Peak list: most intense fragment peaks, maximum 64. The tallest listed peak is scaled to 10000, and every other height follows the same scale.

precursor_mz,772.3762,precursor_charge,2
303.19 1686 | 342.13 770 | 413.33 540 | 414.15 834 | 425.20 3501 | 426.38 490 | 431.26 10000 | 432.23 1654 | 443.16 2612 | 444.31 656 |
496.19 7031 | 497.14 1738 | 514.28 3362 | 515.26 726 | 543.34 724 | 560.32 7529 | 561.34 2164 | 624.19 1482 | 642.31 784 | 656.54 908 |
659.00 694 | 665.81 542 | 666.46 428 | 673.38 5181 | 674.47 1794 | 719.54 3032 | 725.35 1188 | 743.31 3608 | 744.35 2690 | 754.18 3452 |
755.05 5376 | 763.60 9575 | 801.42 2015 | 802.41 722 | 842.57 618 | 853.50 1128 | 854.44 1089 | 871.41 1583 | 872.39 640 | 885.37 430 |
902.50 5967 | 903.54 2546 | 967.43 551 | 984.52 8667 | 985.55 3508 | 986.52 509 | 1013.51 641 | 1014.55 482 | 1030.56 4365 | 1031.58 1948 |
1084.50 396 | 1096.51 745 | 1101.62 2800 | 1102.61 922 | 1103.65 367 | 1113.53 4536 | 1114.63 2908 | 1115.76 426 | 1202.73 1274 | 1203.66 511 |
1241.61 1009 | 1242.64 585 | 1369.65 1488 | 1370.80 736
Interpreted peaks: 303.19 [y2], 342.13 [b3], 413.33 [y3-H2O], 414.15 [y3-NH3], 425.20 [b4-H2O], 426.38 [b4-H2O M+1], 431.26 [y3], 432.23 [y3 M+1], 443.16 [b4], 444.31 [b4 M+1], 496.19 [b5-H2O], 514.28 [b5], 515.26 [b5 M+1], 543.34 [y4-NH3], 560.32 [y4], 561.34 [y4 M+1], 642.31 [b6], 665.81 [y11²⁺], 673.38 [y5], 674.47 [y5 M+1], 725.35 [b7-H2O], 743.31 [b7], 763.60 [p-H2O²⁺], 801.42 [y6], 802.41 [y6 M+1], 853.50 [b8-H2O], 871.41 [b8], 872.39 [b8 M+1], 885.37 [y7-NH3], 902.50 [y7], 903.54 [y7 M+1], 967.43 [b9-NH3], 984.52 [b9], 985.55 [b9 M+1], 1013.51 [y8-NH3], 1014.55 [y8-NH3 M+1], 1030.56 [y8], 1031.58 [y8 M+1], 1084.50 [y9-NH3], 1096.51 [b10-NH3], 1101.62 [y9], 1102.61 [y9 M+1], 1113.53 [b10], 1114.63 [b10 M+1], 1202.73 [y10], 1203.66 [y10 M+1], 1241.61 [b11], 1242.64 [b11 M+1], 1369.65 [b12], 1370.80 [b12 M+1]
Leading candidate: [+27.9949]-GQQTAQTQLEQQR
Chance of being right: 0.90
Modified residues: formylation on the N-terminus
Chemical formula: C61H102N22O25
Calculated monoisotopic mass: 1542.7386 Da
Precursor error: -0.5 ppm
Intensity explained: 84%
Bond coverage: 11 of 12
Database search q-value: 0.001
Protein match: SWI/SNF chromatin-remodeling complex subunit SNF5 (SNF5, P18480)
Position in protein: 175-187
Measured neutral mass: 1542.738 Da
Order not fixed by the main ion series: G1-Q2

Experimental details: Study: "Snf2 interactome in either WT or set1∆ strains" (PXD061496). Organism(s): Saccharomyces cerevisiae. Recorded for this sample: material: Snf2-GFP affinity purification; extract: GFP nanobody pull-down, in-gel trypsin digest. Digest: trypsin. Note that the instrument was Orbitrap Fusion. Fragments were measured at unit resolution, so match them within 0.5 m/z.